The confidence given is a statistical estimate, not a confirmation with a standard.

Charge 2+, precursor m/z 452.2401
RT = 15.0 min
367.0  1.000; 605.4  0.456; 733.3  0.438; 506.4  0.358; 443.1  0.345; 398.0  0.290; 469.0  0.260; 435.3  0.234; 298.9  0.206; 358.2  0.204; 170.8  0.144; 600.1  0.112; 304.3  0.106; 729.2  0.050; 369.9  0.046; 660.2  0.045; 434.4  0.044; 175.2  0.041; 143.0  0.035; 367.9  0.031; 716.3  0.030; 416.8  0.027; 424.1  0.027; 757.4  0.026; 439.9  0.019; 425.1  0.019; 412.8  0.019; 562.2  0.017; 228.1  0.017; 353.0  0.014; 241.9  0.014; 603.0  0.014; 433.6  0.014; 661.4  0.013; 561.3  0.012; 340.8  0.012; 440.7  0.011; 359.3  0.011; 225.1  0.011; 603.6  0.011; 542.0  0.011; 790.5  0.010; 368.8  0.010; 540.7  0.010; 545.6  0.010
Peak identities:
y_1+ +R	175.2
y_2+ +E	304.3
y_3+ +M	435.3
y_4+ +A	506.4
y_5+ +V	605.4
y_6+ +Q	733.3
y_6++	367.0
b_2+ +AV	170.8
b_3+ +Q	298.9
b_4+ +V	398.0
b_5+ +A	469.0
b_6+ +M	600.1
b_7+ +E	729.2
y_6-NH3+	716.3
y_6-H2O++	358.2
a_2+	143.0
prec-H2O++	443.1
Match: AVQVAMER - 0.99
Elemental formula: C37H66N12O12S
Theoretical neutral mass: 902.4644 Da
Bond coverage: 6 of 7
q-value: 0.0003
Residues whose order the peaks leave open: A1-V2

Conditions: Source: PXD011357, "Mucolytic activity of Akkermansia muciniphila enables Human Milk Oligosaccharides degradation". Species sampled: Akkermansia muciniphila ATCC BAA-835. Conditions of this sample: strain: Muc T (ATCC BAA-835); material: cells; genotype: wild type; medium: basal medium with 0.5% purified mucin; time: 15 h. The protein sample was treated with trypsin for digestion. For these measurements the instrument was LTQ Orbitrap and fragmentation was done by CID. Fragments were measured at unit resolution, so match them within 0.5 m/z.